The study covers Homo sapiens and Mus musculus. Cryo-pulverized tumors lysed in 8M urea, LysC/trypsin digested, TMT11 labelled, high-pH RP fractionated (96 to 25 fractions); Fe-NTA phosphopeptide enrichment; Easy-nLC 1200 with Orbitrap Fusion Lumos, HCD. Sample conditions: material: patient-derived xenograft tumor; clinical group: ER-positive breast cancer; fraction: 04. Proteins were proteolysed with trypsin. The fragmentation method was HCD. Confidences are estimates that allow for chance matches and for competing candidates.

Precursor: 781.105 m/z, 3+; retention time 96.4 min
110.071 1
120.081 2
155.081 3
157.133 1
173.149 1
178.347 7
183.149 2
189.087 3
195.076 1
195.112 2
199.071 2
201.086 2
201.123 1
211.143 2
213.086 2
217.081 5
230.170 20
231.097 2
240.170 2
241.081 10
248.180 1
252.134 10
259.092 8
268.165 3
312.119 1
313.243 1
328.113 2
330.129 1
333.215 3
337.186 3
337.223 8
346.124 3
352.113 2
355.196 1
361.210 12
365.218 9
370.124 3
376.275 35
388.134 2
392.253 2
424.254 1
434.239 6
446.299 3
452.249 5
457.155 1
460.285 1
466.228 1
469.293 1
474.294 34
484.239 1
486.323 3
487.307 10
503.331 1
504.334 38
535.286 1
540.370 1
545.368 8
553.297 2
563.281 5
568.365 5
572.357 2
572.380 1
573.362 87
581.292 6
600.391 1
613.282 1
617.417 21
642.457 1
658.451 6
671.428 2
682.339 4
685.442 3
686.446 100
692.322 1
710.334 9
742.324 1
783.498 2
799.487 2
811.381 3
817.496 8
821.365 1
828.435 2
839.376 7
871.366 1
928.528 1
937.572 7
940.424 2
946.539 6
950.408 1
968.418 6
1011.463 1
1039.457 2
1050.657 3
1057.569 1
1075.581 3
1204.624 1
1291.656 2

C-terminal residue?
Lysine (K)

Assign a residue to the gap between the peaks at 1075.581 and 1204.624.
The spacing of 129.043 matches glutamate (E), whose residue mass is 129.043.

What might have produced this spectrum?
(+229.16)-MLVIPPGLSEEEEALQK(+229.16) (confidence 0.99)

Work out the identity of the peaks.
- 376.275: y1
- 504.334: y2
- 617.417: y3
- 817.496: y5
- 946.539: y6
- 1075.581: y7
- 1204.624: y8
- 1291.656: y9
- 828.435: y13++
- 361.210: b1
- 474.294: b2
- 573.362: b3
- 686.446: b4
- 783.498: b5
- 937.572: b7
- 1050.657: b8
- 486.323: y2-H2O
- 487.307: y2-NH3
- 600.391: y3-NH3
- 671.428: y4-NH3
- 799.487: y5-H2O
- 928.528: y6-H2O
- 1057.569: y7-H2O
- 333.215: a1
- 446.299: a2
- 545.368: a3
- 658.451: a4
- 155.081: PG internal
- 183.149: IP-CO internal
- 189.087: SE-CO internal
- 195.112: PP internal
- 199.071: SE-H2O internal
- 201.086: EA internal
- 201.123: LS internal
- 211.143: IP internal
- 217.081: SE internal
- 231.097: EE-CO internal
- 241.081: EE-H2O internal
- 252.134: PPG internal
- 259.092: EE internal
- 268.165: PGL internal
- 312.119: EEA-H2O internal
- 328.113: SEE-H2O internal
- 330.129: EEA internal
- 346.124: SEE internal
- 355.196: PGLS internal
- 365.218: IPPG internal
- 370.124: EEE-H2O internal
- 388.134: EEE internal
- 452.249: PPGLS internal
- 484.239: PGLSE internal
- 581.292: PPGLSE internal
- 613.282: PGLSEE internal
- 230.170: cleaved tag